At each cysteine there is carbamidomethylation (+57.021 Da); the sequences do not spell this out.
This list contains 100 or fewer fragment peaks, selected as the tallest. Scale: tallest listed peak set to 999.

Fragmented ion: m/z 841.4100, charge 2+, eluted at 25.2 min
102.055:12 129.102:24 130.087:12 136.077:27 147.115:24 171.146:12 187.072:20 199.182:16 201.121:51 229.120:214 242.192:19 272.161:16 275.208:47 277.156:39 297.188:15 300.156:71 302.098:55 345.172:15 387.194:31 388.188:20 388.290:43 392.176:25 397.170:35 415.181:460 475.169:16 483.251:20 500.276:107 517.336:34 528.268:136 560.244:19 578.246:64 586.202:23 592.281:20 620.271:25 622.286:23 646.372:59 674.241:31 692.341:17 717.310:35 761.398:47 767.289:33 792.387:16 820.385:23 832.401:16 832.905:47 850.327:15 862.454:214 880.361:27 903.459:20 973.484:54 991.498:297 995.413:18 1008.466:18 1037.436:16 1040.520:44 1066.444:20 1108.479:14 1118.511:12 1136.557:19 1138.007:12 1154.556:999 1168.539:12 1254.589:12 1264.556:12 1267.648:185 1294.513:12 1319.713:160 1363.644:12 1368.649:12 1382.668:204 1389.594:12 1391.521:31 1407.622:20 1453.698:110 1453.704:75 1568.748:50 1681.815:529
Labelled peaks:
mz,ion
147.115,y(1)
275.208,y(2)
388.290,y(3)
517.336,y(4)
646.372,y(5)
761.398,y(6)
862.454,y(7)
991.498,y(8)
1154.556,y(9)
1267.648,y(10)
1382.668,y(11)
1453.704,y(12)
1568.748,y(13)
229.120,b(2)
300.156,b(3)
415.181,b(4)
528.268,b(5)
820.385,b(7)
1294.513,b(11)
1407.622,b(12)
129.102,y(1)-H2O
130.087,y(1)-NH3
973.484,y(8)-H2O
1136.557,y(9)-H2O
397.170,b(4)-H2O
1389.594,b(12)-H2O
201.121,a(2)
272.161,a(3)
500.276,a(5)
832.401,precursor-H2O²⁺
832.905,precursor-NH3²⁺
1681.815,precursor
187.072,int. DA
277.156,int. IY
302.098,int. DAD
475.169,int. ETDE
102.055,imm. E
136.077,imm. Y
Proposed peptide: LDADIYETDEELKK
Reliability: very strong, 99%
Also possible: none close
Monoisotopic mass: 1680.8094 Da; Mass error: -2.4 ppm; Explained intensity: 80%; Bond coverage: 13 of 13; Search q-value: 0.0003; Protein match: Acireductone dioxygenase (E5676_scaffold434G00770, A0A5D3D309); Position in protein: 55-68; Precursor neutral mass: 1680.805 Da; Order taken from the database: none

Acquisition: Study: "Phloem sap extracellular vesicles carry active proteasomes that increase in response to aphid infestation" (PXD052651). The sample is from Cucumis melo var. momordica. The study characterises the proteome of extracellular vesicles isolated from melon phloem sap and asks how it changes in response to aphid infestation. Vesicle samples from aphid-infested and non-infested plants were analysed; each run holds two pooled samples, with two runs per condition. Experimental condition: material: phloem sap extracellular vesicles. The peptides come from proteins digested with trypsin. Acquired on TripleTOF 5600.